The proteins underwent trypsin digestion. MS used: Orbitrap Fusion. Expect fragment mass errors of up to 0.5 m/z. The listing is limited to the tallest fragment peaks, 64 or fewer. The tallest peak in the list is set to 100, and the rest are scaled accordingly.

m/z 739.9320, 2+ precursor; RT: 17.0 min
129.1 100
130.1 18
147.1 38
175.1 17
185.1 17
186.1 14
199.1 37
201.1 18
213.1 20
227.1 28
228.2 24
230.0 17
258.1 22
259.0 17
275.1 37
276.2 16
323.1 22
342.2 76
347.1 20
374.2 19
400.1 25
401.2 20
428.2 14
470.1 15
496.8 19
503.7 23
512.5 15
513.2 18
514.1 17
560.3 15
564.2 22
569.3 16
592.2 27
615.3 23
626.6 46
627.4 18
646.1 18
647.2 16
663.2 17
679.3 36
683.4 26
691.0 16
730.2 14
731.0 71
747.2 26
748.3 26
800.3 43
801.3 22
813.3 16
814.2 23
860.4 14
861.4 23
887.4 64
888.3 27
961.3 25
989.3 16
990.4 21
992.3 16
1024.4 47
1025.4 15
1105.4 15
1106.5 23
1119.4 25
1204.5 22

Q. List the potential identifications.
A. IIDLHSPSEIVKK (prob. 99%)

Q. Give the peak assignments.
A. 147.1 is y1 +K, 275.1 is y2 +K, 374.2 is y3 +V, 800.3 is y7, 887.4 is y8 +S, 1024.4 is y9 +H, 569.3 is y10^2 +L, 626.6 is y11^2 +D, 683.4 is y12^2 +I, 227.1 is b2 +II, 342.2 is b3 +D, 592.2 is b5 +LH, 679.3 is b6 +S, 992.3 is b9 +PSE, 496.8 is b9^2, 1105.4 is b10 +I, 1204.5 is b11 +V, 129.1 is y1-H2O, 258.1 is y2-NH3, 199.1 is a2, 564.2 is a5, 731.0 is precursor-H2O^2, 801.3 is y7 13C, 888.3 is y8 13C, 1025.4 is y9 13C